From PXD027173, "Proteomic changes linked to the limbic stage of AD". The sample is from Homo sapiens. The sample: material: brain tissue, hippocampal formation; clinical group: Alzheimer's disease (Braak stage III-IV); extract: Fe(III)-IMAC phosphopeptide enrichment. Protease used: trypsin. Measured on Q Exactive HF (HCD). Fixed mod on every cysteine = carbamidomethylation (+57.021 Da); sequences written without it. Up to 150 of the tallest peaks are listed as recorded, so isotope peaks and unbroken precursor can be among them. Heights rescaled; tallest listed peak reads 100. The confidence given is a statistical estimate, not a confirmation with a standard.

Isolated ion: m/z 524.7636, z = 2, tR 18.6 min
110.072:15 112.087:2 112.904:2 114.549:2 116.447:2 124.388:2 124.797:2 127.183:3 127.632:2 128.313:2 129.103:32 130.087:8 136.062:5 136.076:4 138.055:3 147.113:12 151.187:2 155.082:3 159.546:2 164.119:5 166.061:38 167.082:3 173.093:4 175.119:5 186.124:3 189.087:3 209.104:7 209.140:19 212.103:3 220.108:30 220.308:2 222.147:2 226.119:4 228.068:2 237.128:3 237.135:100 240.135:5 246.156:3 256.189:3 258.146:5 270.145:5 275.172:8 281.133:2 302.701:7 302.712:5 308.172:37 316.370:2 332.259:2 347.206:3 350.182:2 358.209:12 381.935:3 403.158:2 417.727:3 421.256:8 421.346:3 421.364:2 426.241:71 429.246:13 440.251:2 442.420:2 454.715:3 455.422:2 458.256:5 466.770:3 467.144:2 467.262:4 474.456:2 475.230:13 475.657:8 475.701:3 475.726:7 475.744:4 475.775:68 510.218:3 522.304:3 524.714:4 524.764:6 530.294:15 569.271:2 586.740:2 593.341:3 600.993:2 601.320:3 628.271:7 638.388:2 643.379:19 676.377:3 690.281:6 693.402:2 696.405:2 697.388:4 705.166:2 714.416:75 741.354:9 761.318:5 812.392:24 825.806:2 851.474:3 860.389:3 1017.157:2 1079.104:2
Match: VHAITAT(ph)QK
Confidence in the match: high, 99%
Mods: phosphorylation on T7; Molecular formula: C42H74N13O16P; Monoisotopic mass: 1047.5114 Da; Precursor mass error: +1.2 ppm; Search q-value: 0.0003; Taxon: Homo sapiens; Observed mass: 1047.513 Da; Specificity: one end was not made by the enzyme
Peak assignments:
ion	m/z
b2	237.14
y7-H3PO4	714.42
y8-H3PO4++	426.24
p-H3PO4++	475.78
b3	308.17
y1-H2O	129.10
y7	812.39
y6-H3PO4	643.38
a2	209.14
y5-H3PO4	530.29
H immonium	110.07
y8++	475.23
y4-H3PO4	429.25
y3-H3PO4	358.21
y1	147.11
y6	741.35
y1-NH3	130.09
b4	421.26
y2	275.17
int. HA	209.10
y5	628.27
p++	524.76
y2-NH3	258.15
int. TA	173.09
b7-H3PO4	676.38
b5	522.30
int. TA-H2O	155.08
y8-H3PO4	851.47
b6	593.34